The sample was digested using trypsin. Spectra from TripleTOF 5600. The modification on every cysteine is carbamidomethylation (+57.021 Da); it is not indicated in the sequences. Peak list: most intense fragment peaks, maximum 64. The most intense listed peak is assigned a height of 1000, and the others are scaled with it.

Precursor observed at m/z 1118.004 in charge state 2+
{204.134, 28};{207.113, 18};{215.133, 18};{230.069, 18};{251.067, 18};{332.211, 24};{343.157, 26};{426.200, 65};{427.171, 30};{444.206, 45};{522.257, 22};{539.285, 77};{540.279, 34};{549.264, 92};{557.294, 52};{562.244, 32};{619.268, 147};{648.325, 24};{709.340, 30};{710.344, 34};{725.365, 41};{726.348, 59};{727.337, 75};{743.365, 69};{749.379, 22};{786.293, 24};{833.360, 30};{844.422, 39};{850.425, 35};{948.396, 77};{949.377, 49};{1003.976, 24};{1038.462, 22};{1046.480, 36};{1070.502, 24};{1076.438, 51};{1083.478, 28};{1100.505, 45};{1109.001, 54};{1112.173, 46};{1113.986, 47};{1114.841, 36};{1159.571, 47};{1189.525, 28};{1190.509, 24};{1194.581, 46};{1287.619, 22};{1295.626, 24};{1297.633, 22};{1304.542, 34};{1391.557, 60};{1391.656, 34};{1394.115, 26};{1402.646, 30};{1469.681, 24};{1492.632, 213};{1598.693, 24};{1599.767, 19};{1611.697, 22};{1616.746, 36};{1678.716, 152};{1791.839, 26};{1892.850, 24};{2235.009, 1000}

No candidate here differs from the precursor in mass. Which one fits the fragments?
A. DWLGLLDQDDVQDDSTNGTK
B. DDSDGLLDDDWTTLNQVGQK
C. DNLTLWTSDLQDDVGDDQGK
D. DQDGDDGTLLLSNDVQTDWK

Best fit: C
Matched b and y fragment ions: 0 for A, 0 for B, 21 for C and 1 for D.

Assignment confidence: very high, 99%
Ions assigned:
y_2+: 204.13
y_5+: 562.24
y_6+: 619.27
y_8+: 833.36
y_9+: 948.40
y_10+: 1076.44
y_11+: 1189.53
y_12+: 1304.54
y_14+: 1492.63
y_15+: 1678.72
y_17+: 1892.85
b_3+: 343.16
b_4+: 444.21
b_5+: 557.29
b_6+: 743.37
b_7+: 844.42
b_9+: 1046.48
b_10+: 1159.57
b_11+: 1287.62
b_12+: 1402.65
b_14+: 1616.75
b_4-H2O+: 426.20
b_5-H2O+: 539.29
b_6-H2O+: 725.37
b_6-NH3+: 726.35
parent-H2O++: 1109.00
parent+: 2235.01